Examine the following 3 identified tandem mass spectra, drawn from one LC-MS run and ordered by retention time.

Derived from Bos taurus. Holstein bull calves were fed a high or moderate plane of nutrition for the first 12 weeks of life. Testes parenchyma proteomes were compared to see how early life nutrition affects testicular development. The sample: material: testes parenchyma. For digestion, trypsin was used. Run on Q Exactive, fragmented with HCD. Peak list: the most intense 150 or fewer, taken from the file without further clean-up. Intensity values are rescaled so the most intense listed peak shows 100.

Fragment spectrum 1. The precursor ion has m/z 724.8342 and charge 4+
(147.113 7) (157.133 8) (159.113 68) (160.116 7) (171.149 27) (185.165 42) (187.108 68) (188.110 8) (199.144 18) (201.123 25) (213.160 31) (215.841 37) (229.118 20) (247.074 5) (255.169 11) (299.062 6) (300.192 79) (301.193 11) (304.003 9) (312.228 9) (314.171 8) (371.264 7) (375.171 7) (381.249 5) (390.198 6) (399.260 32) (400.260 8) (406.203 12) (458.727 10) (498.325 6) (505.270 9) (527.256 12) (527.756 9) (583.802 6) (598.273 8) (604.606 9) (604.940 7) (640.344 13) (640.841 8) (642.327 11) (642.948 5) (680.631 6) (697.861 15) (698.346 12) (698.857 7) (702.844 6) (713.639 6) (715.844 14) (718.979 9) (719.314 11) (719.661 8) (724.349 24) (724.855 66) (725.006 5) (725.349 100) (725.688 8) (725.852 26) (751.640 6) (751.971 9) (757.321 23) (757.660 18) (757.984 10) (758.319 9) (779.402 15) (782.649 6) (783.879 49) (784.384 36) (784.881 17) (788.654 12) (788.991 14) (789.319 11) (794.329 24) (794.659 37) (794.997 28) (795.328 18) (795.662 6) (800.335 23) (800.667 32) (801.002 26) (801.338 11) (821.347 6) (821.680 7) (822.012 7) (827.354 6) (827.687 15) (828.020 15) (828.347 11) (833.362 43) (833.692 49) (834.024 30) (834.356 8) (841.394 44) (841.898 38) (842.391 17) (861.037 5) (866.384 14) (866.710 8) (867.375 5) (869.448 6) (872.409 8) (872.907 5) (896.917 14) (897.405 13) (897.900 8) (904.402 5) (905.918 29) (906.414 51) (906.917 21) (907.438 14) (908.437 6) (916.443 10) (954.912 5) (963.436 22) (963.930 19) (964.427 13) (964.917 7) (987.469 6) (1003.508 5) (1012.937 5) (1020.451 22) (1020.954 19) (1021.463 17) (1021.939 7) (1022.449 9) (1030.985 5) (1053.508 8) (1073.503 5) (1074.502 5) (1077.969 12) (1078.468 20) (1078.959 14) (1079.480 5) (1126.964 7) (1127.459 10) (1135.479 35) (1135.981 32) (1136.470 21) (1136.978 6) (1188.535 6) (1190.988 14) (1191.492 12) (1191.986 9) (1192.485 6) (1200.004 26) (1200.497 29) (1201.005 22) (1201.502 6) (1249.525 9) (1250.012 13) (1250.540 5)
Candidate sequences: {"SVIVVEDDNDEDGDDLLHHHHVSGSR": "99%"}
Formula: C119H182N38O47
Bonds covered: 20 of 25
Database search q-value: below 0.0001
Organism: Bos taurus
Annotation:
159.113 a2
160.116 a2 isotope
171.149 internal VV-CO
185.165 internal VI-CO
187.108 b2
188.110 b2 isotope
199.144 internal VV
201.123 internal VE-CO
213.160 internal VI
229.118 internal VE
300.192 b3
301.193 b3 isotope
312.228 internal VIV
371.264 a4
381.249 b4-H2O
390.198 y7++
399.260 b4
400.260 b4 isotope
406.203 y4
458.727 y8++
498.325 b5
505.270 y5
527.256 y9++
527.756 y9++ isotope
583.802 y10++
640.344 y11++
640.841 y11++ isotope
642.327 y6
680.631 y18+++
697.861 y12++
718.979 y19+++
719.314 y19+++ isotope
757.321 y20+++
757.660 y20+++ isotope
779.402 y7
783.879 y14++
784.384 y14++ isotope
784.881 y14++ 2nd isotope
800.335 y21+++
800.667 y21+++ isotope
801.002 y21+++ 2nd isotope
801.338 y21+++ 3rd isotope
833.362 y22+++
833.692 y22+++ isotope
834.024 y22+++ 2nd isotope
834.356 y22+++ 3rd isotope
841.394 y15++
841.898 y15++ isotope
866.384 y23+++
866.710 y23+++ isotope
896.917 y16-H2O++
897.405 y16-NH3++
897.900 y16-NH3++ isotope
905.918 y16++
906.414 y16++ isotope
906.917 y16++ 2nd isotope
916.443 y8
954.912 y17-NH3++
963.436 y17++
963.930 y17++ isotope
964.427 y17++ 2nd isotope
1020.451 y18++
1020.954 y18++ isotope
1021.463 y18++ 2nd isotope
1053.508 y9
1077.969 y19++
1078.468 y19++ isotope
1126.964 y20-NH3++
1127.459 y20-NH3++ isotope
1135.479 y20++
1135.981 y20++ isotope
1190.988 y21-H2O++
1191.492 y21-H2O++ isotope
1191.986 y21-H2O++ 2nd isotope
1192.485 y21-H2O++ 3rd isotope
1200.004 y21++
1200.497 y21++ isotope
1201.005 y21++ 2nd isotope
1201.502 y21++ 3rd isotope
1249.525 y22++

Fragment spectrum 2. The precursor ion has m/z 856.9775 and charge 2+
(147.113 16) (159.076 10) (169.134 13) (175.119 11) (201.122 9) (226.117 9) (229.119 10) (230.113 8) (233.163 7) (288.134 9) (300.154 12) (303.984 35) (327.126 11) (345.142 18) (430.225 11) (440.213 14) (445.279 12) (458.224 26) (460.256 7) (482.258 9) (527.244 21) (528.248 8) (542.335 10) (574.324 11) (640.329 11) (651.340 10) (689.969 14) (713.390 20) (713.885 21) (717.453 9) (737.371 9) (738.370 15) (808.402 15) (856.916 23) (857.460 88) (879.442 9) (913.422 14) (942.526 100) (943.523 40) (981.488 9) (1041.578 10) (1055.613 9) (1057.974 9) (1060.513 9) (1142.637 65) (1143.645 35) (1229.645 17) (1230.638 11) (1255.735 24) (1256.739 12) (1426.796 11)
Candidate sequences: {"SAADLISLPATVEGLQK": "99%"}
Formula: C75H129N19O26
Bonds covered: 10 of 16
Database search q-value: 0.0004
Organism: Bos taurus
Annotation:
147.113 y1
159.076 b2
201.122 internal IS
229.119 internal DL
230.113 b3
300.154 internal ADL
327.126 b4-H2O
345.142 b4
440.213 b5-H2O
445.279 y4
458.224 b5
574.324 y5
640.329 b7-H2O
942.526 y9
943.523 y9 isotope
1055.613 y10
1142.637 y11
1143.645 y11 isotope
1255.735 y12
1256.739 y12 isotope

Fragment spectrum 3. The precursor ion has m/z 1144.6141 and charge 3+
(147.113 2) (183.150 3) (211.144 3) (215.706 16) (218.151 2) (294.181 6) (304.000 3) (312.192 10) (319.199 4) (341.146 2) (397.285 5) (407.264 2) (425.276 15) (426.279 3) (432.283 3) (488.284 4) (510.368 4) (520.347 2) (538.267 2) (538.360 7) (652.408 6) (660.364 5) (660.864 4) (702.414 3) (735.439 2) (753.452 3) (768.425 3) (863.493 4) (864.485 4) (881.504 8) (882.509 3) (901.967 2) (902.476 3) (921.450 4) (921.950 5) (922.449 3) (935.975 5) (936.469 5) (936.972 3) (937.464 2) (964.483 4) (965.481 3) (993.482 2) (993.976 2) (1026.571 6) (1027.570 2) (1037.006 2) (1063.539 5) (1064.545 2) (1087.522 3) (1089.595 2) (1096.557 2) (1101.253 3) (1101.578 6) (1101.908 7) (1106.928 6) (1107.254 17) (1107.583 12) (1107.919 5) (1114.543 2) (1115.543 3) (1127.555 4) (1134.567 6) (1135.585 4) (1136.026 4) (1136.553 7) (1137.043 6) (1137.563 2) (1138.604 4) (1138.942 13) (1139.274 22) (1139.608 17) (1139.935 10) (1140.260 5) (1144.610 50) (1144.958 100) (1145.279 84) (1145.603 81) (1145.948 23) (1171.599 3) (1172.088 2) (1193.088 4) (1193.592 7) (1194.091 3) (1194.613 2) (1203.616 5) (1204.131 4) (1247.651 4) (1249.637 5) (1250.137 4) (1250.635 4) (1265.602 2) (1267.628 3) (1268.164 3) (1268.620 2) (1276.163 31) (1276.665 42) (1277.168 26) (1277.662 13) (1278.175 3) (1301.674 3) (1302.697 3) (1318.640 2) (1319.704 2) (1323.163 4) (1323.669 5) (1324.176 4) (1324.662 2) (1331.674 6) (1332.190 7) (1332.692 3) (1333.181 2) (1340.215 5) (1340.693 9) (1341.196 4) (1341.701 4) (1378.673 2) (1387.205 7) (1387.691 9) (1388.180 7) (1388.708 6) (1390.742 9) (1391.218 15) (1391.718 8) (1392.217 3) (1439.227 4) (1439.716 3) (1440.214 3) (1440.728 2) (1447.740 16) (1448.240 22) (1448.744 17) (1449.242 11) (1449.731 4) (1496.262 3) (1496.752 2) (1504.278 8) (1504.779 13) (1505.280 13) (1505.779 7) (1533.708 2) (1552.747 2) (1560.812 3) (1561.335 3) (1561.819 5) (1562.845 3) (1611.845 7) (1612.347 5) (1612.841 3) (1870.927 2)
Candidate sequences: {"IPTLLNTQPLLELDYTATDRHPQALEAAQAK": "99%"}
Formula: C152H247N41O49
Bonds covered: 15 of 30
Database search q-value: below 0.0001
Organism: Bos taurus
Annotation:
147.113 y1
183.150 a2
211.144 b2
218.151 y2
294.181 b3-H2O
312.192 b3
397.285 a4
407.264 b4-H2O
425.276 b4
426.279 b4 isotope
488.284 y5
510.368 a5
520.347 b5-H2O
538.360 b5
652.408 b6
660.364 y12++
660.864 y12++ isotope
735.439 b7-H2O
753.452 b7
863.493 b8-H2O
864.485 b8-NH3
881.504 b8
882.509 b8 isotope
935.975 y17++
936.469 y17++ isotope
936.972 y17++ 2nd isotope
993.482 y18++
993.976 y18++ isotope
1026.571 y10
1027.570 y10 isotope
1114.543 y20++
1138.604 p-H2O+++
1138.942 p-NH3+++
1139.274 p-NH3+++ isotope
1139.608 p-NH3+++ 2nd isotope
1139.935 p-NH3+++ 3rd isotope
1144.610 p+++
1276.163 y23++
1276.665 y23++ isotope
1277.168 y23++ 2nd isotope
1277.662 y23++ 3rd isotope
1302.697 y12-NH3
1331.674 y24-NH3++
1439.227 y26-NH3++
1439.716 y26-NH3++ isotope
1440.214 y26-NH3++ 2nd isotope
1440.728 y26-NH3++ 3rd isotope
1447.740 y26++
1448.240 y26++ isotope
1448.744 y26++ 2nd isotope
1449.242 y26++ 3rd isotope
1504.278 y27++
1504.779 y27++ isotope
1505.280 y27++ 2nd isotope
1505.779 y27++ 3rd isotope
1560.812 y28++
1870.927 y17